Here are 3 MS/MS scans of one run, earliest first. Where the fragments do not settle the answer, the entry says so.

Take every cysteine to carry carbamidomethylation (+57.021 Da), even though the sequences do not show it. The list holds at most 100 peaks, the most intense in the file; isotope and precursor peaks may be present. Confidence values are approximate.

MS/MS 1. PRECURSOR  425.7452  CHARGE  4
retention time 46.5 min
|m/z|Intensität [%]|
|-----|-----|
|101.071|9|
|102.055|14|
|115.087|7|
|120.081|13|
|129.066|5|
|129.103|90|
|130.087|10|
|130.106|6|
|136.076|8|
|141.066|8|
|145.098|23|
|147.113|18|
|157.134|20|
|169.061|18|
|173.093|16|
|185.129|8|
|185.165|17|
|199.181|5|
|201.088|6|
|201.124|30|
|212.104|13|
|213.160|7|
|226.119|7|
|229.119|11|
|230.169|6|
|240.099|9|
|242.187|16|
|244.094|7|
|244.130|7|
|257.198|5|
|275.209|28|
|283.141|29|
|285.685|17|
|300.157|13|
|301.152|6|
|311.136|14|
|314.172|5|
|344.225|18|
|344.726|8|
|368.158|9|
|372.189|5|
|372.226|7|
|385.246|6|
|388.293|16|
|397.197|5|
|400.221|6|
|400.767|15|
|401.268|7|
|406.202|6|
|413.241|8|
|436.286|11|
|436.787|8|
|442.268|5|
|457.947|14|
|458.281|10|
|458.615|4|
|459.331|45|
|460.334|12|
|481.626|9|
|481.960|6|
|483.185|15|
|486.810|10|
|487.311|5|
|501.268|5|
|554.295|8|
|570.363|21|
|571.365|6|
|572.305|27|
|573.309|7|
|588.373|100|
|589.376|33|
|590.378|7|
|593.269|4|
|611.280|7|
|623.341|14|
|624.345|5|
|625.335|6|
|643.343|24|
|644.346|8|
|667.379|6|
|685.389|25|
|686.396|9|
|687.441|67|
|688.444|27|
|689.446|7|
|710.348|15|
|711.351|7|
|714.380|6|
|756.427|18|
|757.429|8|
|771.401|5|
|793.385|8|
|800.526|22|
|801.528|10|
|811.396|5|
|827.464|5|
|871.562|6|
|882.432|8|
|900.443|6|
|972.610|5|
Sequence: IDALSREDVIEIAKK
Est. probability: 80%
Competing matches: IDALSREDIVEIAKK, probability 15%
These differ by one swap of neighbours.
Peaks accounted for for the leading candidate: 147.113 is y1+ | 275.209 is y2+ | 459.331 is y4+ | 230.169 is y4++ | 588.373 is y5+ | 800.526 is y7+ | 400.767 is y7++ | 229.119 is b2+ | 300.157 is b3+ | 413.241 is b4+ | 900.443 is b8+ | 129.103 is y1-H2O+ | 130.087 is y1-NH3+ | 257.198 is y2-H2O+ | 570.363 is y5-H2O+ | 285.685 is y5-H2O++ | 882.432 is b8-H2O+ | 201.124 is a2+ | 385.246 is a4+ | 314.172 is internal-EIA | 442.268 is internal-EIAK | 102.055 is immonium E | 130.106 is y1-H2O+ isotope | 401.268 is y7++ isotope | 460.334 is y4+ isotope | 571.365 is y5-H2O+ isotope | 589.376 is y5+ isotope | 590.378 is y5+ 2nd isotope | 801.528 is y7+ isotope

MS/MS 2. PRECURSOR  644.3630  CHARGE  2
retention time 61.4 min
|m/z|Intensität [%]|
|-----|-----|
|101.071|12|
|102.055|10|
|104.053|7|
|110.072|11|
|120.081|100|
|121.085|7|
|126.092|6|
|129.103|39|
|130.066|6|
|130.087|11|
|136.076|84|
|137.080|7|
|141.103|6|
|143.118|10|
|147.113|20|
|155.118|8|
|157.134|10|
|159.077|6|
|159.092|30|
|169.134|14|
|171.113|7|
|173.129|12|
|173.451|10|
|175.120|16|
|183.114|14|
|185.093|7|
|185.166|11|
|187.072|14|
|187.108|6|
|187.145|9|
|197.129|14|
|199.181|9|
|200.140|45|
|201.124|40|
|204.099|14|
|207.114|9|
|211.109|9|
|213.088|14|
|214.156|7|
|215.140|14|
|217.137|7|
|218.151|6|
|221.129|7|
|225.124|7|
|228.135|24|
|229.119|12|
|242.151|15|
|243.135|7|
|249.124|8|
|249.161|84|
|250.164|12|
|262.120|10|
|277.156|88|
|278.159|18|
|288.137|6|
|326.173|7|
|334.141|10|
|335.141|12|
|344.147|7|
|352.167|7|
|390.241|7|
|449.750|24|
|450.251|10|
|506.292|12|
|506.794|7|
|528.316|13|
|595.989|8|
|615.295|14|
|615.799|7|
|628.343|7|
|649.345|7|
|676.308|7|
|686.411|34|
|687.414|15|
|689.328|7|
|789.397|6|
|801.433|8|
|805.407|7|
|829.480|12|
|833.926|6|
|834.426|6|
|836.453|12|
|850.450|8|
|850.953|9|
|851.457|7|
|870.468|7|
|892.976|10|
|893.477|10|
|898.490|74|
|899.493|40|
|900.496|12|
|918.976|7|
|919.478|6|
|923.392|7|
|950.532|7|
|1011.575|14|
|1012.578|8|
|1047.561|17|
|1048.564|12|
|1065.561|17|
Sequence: YLLPDPVETLK
Est. probability: 85%
Cleavages seen: 5 of 10
Peaks accounted for: 147.113 is y1+ | 686.411 is y6+ | 801.433 is y7+ | 898.490 is y8+ | 449.750 is y8++ | 1011.575 is y9+ | 506.292 is y9++ | 277.156 is b2+ | 390.241 is b3+ | 129.103 is y1-H2O+ | 130.087 is y1-NH3+ | 249.161 is a2+ | 326.173 is internal-LPD | 102.055 is immonium E | 136.076 is immonium Y | 137.080 is immonium Y isotope | 250.164 is a2+ isotope | 278.159 is b2+ isotope | 450.251 is y8++ isotope | 506.794 is y9++ isotope | 687.414 is y6+ isotope | 899.493 is y8+ isotope | 900.496 is y8+ 2nd isotope | 1012.578 is y9+ isotope

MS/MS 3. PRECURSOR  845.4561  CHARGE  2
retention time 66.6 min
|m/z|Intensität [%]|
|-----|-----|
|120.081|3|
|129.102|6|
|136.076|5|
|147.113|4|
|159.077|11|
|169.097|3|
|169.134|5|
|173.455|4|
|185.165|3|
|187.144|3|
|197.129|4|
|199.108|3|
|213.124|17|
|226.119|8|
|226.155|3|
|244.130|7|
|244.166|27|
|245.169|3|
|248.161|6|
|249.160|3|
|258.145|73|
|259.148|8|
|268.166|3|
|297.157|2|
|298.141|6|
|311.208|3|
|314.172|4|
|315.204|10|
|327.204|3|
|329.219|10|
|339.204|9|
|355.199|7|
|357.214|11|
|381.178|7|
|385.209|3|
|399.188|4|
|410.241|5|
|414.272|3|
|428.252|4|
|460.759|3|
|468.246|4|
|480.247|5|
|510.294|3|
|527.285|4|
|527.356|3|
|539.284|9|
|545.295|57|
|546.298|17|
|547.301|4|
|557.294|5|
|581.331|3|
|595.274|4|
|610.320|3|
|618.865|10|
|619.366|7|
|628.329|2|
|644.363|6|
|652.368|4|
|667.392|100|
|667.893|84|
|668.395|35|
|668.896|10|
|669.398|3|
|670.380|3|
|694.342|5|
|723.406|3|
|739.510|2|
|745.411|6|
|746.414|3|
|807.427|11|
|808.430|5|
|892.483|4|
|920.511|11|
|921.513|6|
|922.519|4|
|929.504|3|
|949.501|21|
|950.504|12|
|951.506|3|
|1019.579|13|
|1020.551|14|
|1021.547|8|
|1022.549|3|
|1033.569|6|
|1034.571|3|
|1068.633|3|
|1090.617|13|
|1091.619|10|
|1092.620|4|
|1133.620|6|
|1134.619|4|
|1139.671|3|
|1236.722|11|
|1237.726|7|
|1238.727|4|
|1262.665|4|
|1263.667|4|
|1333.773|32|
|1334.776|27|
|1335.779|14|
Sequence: no reliable match
Seems to contain ions of: TGVVPPADVDVILVAPK/2 at m/z 845.49, with 147.113 is y1+ | 159.077 is b2+ | 244.166 is y2+ | 258.145 is b3+ | 315.204 is y3+ | 357.214 is b4+ | 414.272 is y4+ | 527.356 is y5+ | 739.510 is y7+ | 1068.633 is y10+ | 1139.671 is y11+ | 1236.722 is y12+ | 1333.773 is y13+

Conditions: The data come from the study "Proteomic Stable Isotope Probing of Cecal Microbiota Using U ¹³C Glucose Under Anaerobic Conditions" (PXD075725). Proteomic stable isotope probing was used to identify active members of mouse cecal microbiota that assimilate carbon from glucose. Cecal microbiota were incubated anaerobically in deoxygenated M9 medium with 100% U-13C glucose, and proteins were analysed by metaproteomics to measure 13C incorporation. Recorded for this sample: organism: mouse cecal microbiota; treatment: 100% U-13C glucose labelling; medium: deoxygenated M9 medium with 0.3 g/L sodium thioglycolate; setting: anaerobic incubation. The protease here was trypsin. Acquisition details: instrument Orbitrap Fusion Lumos, fragmentation HCD.